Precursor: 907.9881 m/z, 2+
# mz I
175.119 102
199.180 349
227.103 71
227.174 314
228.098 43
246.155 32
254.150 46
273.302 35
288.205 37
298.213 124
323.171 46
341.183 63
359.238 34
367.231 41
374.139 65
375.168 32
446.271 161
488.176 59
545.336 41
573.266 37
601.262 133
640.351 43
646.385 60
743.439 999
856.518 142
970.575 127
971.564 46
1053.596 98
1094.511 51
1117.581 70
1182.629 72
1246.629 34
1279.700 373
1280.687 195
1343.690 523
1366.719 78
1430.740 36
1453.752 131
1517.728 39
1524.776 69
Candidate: IIASSPEM[Oxidation]NLPTVSALR (prob. 0.99)
Modifications: oxidation on M8; Molecular formula: C78H135N21O26S; Theoretical neutral mass: 1813.9608 Da; Intensity explained: 82%; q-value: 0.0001; Protein match: Pyrroline-5-carboxylate reductase 2 (PYCR2, Q96C36); Location: 30-46; Neutral mass: 1813.962 Da; Stretches of unproven order: E7-M8
Peak assignments: 743.439 [y7]; 1343.690 [y12]; 1279.700 [y12-CH4SO]; 199.180 [a2]; 227.174 [b2]; 446.271 [y4]; 856.518 [y8]; 601.262 [int(PEM[Oxidation]NL)]; 1453.752 [y14-CH4SO]; 970.575 [y9]; 298.213 [b3]; 175.119 [y1]; 1053.596 [y10-CH4SO]; 1366.719 [y13-CH4SO]; 227.103 [int(PE)]; 374.139 [int(PEM[Oxidation])]; 646.385 [y6]; 488.176 [int(PEM[Oxidation]N)]; 545.336 [y5]; 367.231 [b4-H2O]; 288.205 [y2]; 1430.740 [y13]; 1246.629 [y11]; 359.238 [y3]; 375.168 [int(M[Oxidation]NL)]

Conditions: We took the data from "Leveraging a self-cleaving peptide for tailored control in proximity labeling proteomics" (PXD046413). The specimen is from Homo sapiens. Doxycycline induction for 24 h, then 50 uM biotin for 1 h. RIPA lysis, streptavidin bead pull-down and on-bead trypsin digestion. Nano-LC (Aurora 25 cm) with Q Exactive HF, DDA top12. Recorded for this sample: material: cells; extract: streptavidin pull-down of biotinylated proteins. Proteins were digested with trypsin. The instrument was Q Exactive HF. Fragment m/z values are singly charged equivalents where a charge could be assigned, and as recorded otherwise.